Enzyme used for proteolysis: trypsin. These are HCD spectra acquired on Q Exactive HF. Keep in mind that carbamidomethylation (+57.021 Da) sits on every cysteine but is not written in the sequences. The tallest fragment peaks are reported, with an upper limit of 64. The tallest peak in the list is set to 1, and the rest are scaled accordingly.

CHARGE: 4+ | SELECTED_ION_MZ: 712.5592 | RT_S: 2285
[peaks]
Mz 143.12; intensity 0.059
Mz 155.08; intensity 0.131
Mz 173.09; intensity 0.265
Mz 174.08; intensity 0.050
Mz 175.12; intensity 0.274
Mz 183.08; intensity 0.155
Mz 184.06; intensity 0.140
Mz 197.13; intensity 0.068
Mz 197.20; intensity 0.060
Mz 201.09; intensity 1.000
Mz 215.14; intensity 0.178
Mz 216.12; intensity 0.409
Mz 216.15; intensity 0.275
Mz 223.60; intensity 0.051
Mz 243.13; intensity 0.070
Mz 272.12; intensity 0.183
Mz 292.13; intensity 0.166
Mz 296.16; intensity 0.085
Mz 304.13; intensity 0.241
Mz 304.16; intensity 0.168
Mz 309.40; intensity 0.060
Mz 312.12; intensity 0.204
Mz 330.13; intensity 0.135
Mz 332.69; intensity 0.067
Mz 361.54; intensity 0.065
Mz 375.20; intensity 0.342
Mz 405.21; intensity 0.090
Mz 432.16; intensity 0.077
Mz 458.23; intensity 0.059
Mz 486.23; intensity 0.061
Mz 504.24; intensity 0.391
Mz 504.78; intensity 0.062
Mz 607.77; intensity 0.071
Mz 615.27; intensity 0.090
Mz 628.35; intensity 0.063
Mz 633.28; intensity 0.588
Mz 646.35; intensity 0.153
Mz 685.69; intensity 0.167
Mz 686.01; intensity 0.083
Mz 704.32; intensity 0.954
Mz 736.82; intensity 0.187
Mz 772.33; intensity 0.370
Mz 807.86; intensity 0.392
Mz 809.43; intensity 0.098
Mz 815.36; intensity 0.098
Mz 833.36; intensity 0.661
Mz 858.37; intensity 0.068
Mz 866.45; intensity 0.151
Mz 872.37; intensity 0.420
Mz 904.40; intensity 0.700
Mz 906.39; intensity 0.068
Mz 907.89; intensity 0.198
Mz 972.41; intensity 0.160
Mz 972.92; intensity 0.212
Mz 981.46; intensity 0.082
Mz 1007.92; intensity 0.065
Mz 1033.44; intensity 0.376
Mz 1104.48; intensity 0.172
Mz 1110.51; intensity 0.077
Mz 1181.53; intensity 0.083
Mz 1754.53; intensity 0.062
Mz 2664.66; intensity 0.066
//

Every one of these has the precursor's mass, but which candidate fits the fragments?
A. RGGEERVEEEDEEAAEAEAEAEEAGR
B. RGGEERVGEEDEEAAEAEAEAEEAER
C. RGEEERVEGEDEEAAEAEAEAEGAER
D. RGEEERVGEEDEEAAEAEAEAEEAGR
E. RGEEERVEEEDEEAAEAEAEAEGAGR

The answer is B.

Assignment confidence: 99%
Peak identities: y1 175.12; y2 304.16; y3 375.20; y4 504.24; y5 633.28; y6 704.32; y7 833.36; y8 904.40; y9 1033.44; y10 1104.48; b11^2 607.77; b13^2 736.82; b14^2 772.33; b15^2 807.86; b16^2 872.37; b17^2 907.89; b18^2 972.41; y4-H2O 486.23; y5-H2O 615.27; EA-CO internal 173.09; EA-H2O internal 183.08; EA internal 201.09; EAA internal 272.12; EEA-H2O internal 312.12; EEA internal 330.13; b18^2 isotope 972.92